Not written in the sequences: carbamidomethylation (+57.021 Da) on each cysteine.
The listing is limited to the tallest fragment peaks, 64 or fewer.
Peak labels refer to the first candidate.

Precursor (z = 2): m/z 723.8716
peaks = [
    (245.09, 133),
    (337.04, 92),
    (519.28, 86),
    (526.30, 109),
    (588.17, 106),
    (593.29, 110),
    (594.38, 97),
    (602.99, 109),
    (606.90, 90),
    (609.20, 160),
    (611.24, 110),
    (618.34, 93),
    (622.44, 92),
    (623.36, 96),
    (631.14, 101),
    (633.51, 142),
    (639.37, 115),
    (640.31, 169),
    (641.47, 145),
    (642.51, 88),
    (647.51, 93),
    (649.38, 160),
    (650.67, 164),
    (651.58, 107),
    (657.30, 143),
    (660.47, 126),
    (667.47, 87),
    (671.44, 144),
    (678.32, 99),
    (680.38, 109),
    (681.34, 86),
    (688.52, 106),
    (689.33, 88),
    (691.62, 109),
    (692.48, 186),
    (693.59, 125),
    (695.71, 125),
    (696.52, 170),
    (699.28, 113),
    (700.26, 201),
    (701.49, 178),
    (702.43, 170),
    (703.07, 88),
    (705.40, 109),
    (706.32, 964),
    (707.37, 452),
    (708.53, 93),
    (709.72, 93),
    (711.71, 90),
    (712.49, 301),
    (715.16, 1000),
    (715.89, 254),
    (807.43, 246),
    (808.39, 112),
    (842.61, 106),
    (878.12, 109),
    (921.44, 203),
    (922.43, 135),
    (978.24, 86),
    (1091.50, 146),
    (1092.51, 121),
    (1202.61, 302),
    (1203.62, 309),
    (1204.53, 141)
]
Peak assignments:
715.16,p-H2O++
1202.61,b11
807.43,y7
921.44,y8
640.31,b6
1091.50,y10
922.43,y8 13C
245.09,y2
1092.51,y10 13C
808.39,y7 13C
602.99,y11++
526.30,b5
623.36,b6-NH3
Matches:
* NQLGLNPQSHLPE: high, 99%
Chemical formula: C62H99N19O21; Precursor error: +1.6 ppm; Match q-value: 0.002; Termini: one end was not made by the enzyme; Residues the ladder does not order: N1-Q2, G4-L5, P7-L11, P12-E13

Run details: Spectra were recorded on Orbitrap Fusion ETD using CID fragmentation. Fragments were measured at unit resolution, so match them within 0.5 m/z. Sample: chemically synthesised peptides.